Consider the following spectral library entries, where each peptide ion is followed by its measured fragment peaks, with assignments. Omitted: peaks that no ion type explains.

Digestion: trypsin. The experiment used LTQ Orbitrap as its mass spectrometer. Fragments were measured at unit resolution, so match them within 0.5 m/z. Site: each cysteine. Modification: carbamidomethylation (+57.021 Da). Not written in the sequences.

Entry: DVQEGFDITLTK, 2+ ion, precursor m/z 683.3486
215.07; 5 b2
248.21; 6 y2
361.21; 7 y3
462.26; 32 y4
472.19; 20 b4
529.22; 10 b5
567.42; 41 y10-H2O^2
575.32; 10 y5
576.39; 100 y10^2
674.44; 59 precursor-H2O^2
690.20; 11 y6
773.20; 6 b7-H2O
837.40; 26 y7
894.37; 62 y8
895.45; 6 y8 13C
904.28; 25 b8
1005.35; 18 b9
1023.38; 54 y9
1024.52; 7 y9 13C
1100.28; 11 b10-H2O
1118.34; 14 b10
1151.36; 13 y10
1219.40; 13 b11
Estimated confidence: firm, 99%

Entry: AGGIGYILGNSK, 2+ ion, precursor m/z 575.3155
234.15; 7 y2
271.27; 16 a4
299.35; 8 b4
328.06; 6 a5
348.26; 12 y3
405.24; 49 y4
511.42; 16 y10^2
518.37; 38 y5
566.63; 62 precursor-H2O^2
614.37; 11 b7-H2O or y6-NH3
631.40; 30 y6
717.43; 10 a8
727.48; 18 b8-H2O
728.53; 8 b8-H2O 13C
745.39; 25 b8
746.39; 6 b8 13C
794.39; 15 y7
802.30; 7 b9
851.45; 100 y8
852.49; 20 y8 13C
899.44; 7 b10-NH3
Estimated confidence: firm, 99%